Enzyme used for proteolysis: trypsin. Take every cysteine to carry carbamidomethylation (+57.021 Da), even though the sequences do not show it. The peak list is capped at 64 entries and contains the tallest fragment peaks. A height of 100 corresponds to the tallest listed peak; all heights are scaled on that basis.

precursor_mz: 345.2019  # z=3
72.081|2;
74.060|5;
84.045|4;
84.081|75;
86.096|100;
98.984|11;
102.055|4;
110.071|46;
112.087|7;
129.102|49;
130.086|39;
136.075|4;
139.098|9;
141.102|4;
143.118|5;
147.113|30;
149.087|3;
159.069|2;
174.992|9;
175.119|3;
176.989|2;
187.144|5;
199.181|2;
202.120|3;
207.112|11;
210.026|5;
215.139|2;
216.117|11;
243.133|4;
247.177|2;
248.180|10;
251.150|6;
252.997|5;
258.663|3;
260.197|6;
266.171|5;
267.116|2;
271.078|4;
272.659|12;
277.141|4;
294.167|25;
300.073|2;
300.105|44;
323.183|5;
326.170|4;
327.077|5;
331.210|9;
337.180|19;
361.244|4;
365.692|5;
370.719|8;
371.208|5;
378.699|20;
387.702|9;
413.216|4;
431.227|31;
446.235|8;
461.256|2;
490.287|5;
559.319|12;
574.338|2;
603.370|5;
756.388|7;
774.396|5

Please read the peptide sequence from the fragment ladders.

In neutral form, the 3+ precursor at m/z 345.2019 has a mass of 1032.584 Da.

Series: y; read from: C-terminus; start: water plus a proton (19.018):
y1 147.113: +128.095 = K
y2 260.197: +113.084 = L/I
y3 361.244: +101.047 = T
y4 490.287: +129.043 = E
y5 603.370: +113.083 = L/I
End of the y ladder to MH+: 430.22 = an unread stretch

The b series goes from the N-terminus, and its starting value is a proton (1.007):
b2 294.167: +293.160 = a gap consistent with H + R
b3 431.227: +137.060 = H
b 774.396: +343.169 = an unread stretch
From the last b ion to the whole peptide (MH+, less water): 241.18 = a gap consistent with K + L/I

Result: (293.160 Da)HLETLK, incomplete where a mass is shown. Each L may be isoleucine.

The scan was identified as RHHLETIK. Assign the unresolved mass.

293.160 Da is RH, whose residues add up to 293.160.
Its calculated mass is 1032.583 Da, and the precursor gives 1032.584.

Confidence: very high, 99%
Ions assigned:
74.060,y1(2+)
84.045,Imm-E-18
84.081,Imm-K-17
86.096,Imm-L/I
102.055,Imm-E
110.071,Imm-H
112.087,Imm-R-17
129.102,y1-18
130.086,y1-17
147.113,y1
187.144,internal-TI-28
207.112,b3-18(2+)
215.139,internal-TI
216.117,b3(2+)
243.133,internal-LE
251.150,internal-HL
260.197,y2
266.171,a2
272.659,b4(2+)
277.141,b2-17
294.167,b2
337.180,b5(2+)
361.244,y3
370.719,y6(2+)
378.699,b6-18(2+)
387.702,b6(2+)
413.216,b3-18
431.227,b3
490.287,y4
603.370,y5
756.388,b6-18
774.396,b6